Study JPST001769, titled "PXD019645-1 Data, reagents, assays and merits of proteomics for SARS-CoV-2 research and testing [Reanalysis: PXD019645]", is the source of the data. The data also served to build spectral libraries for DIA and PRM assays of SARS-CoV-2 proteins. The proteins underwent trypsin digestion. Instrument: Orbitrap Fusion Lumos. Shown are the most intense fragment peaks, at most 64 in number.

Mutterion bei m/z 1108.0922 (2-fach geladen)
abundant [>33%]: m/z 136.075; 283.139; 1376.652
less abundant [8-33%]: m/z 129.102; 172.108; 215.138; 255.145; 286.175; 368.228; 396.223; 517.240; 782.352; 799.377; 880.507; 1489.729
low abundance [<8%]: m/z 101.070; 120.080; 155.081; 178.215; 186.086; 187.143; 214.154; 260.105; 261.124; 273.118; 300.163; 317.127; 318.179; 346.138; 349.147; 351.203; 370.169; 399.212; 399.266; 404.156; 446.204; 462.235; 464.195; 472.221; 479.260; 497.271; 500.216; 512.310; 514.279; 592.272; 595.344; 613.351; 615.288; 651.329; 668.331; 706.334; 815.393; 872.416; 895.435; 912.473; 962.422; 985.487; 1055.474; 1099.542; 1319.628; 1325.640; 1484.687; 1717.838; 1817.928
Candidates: {"TIAIVDLIGGYNIGTVSHESR": "confident"}
Share of listed intensity explained: 34%; Bonds covered: 13 of 20; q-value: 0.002; Measured neutral mass: 2214.170 Da
Labelled peaks: 136.08 = Imm-Y, 187.14 = a2, 215.14 = b2, 286.18 = b3, 399.27 = b4, 595.34 = b6-H2O, 613.35 = b6, 615.29 = y5, 815.39 = y7, 872.42 = y8, 985.49 = y9, 1099.54 = y10, 1319.63 = y12, 1376.65 = y13, 1489.73 = y14, 1717.84 = y16